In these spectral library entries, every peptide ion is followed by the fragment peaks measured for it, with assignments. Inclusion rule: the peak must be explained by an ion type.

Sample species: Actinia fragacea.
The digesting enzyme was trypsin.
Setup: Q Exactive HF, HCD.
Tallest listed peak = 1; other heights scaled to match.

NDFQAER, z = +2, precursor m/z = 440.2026
(101.0714 0.175) = imm Q
(102.0554 0.129) = imm E
(112.0873 0.061) = imm R-NH3
(120.0811 1.000) = imm F
(158.0928 0.103) = y1-NH3
(175.1192 0.502) = y1
(202.0824 0.232) = a2
(230.0773 0.365) = b2
(276.1341 0.058) = internal FQ
(304.1620 0.129) = y2
(358.1729 0.076) = y3-NH3
(375.1985 0.474) = y3
(377.1447 0.090) = b3
(485.2484 0.096) = y4-H2O
(486.2302 0.269) = y4-NH3
(503.2571 0.595) = y4
(650.3254 0.691) = y5
(765.3536 0.199) = y6
Confidence: 0.99

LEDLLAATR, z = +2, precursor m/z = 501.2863
(102.0555 0.094) = imm E
(112.0874 0.011) = imm R-NH3
(158.0926 0.026) = y1-NH3
(173.0924 0.015) = internal AT
(175.1193 0.130) = y1
(185.1288 0.018) = internal LA
(199.1809 0.018) = internal LL-CO
(201.1236 0.056) = internal DL-CO
(215.1394 0.610) = a2
(227.0664 0.015) = internal ED-H2O
(227.1758 0.030) = internal LL
(229.1187 0.046) = internal DL
(243.1343 0.327) = b2
(245.0773 0.066) = internal ED
(256.1660 0.014) = internal LAA
(259.1402 0.065) = y2-NH3
(276.1674 0.051) = y2
(330.1788 0.039) = y3-NH3
(340.1500 0.027) = b3-H2O
(342.2022 0.065) = internal DLL
(347.2040 0.134) = y3
(358.1610 0.464) = b3
(401.2141 0.032) = y4-NH3
(413.2399 0.033) = internal DLLA
(418.2409 0.507) = y4
(443.2509 0.052) = a4
(471.2450 0.046) = b4
(514.2967 0.020) = y5-NH3
(531.3251 0.499) = y5
(644.4085 0.339) = y6
(742.4087 0.022) = y7-NH3
(759.4350 1.000) = y7
(870.4677 0.054) = y8-H2O
(888.4772 0.308) = y8
Confidence: 0.99

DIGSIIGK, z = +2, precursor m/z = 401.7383
(129.1026 0.116) = y1-H2O
(130.0866 0.029) = y1-NH3
(143.1181 0.027) = internal IG-CO
(147.1130 0.070) = y1
(171.1131 0.048) = internal IG
(186.1239 0.027) = y2-H2O
(201.1237 1.000) = a2
(204.1346 0.187) = y2
(229.1188 0.062) = b2
(258.1452 0.143) = a3
(286.1401 0.013) = b3
(317.2185 0.160) = y3
(355.1611 0.014) = b4-H2O
(371.2289 0.030) = internal IGSI
(430.3025 0.024) = y4
(517.3355 0.023) = y5
(556.3470 0.020) = y6-H2O
(574.3556 0.376) = y6
Confidence: 0.99

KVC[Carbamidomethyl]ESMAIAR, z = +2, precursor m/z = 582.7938
(101.1073 0.074) = a1
(133.0426 0.067) = imm C(cam)
(158.0918 0.031) = y1-NH3
(175.1182 0.158) = y1
(200.1752 0.029) = a2
(210.1591 0.054) = b2-H2O
(211.1432 0.048) = b2-NH3
(228.1698 0.098) = b2
(246.1552 0.036) = y2
(290.0791 0.041) = internal C[Carbamidomethyl]E
(430.2736 0.053) = y4
(469.2134 0.028) = y8(2+)
(561.3147 0.058) = y5
(573.7865 0.029) = precursor-H2O(2+)
(574.2798 0.095) = precursor-NH3(2+)
(648.3464 0.196) = y6
(777.3881 0.193) = y7
(919.4162 0.029) = y8-H2O
(920.3937 0.032) = y8-NH3
(937.4180 1.000) = y8
(1036.4858 0.438) = y9
Confidence: 0.99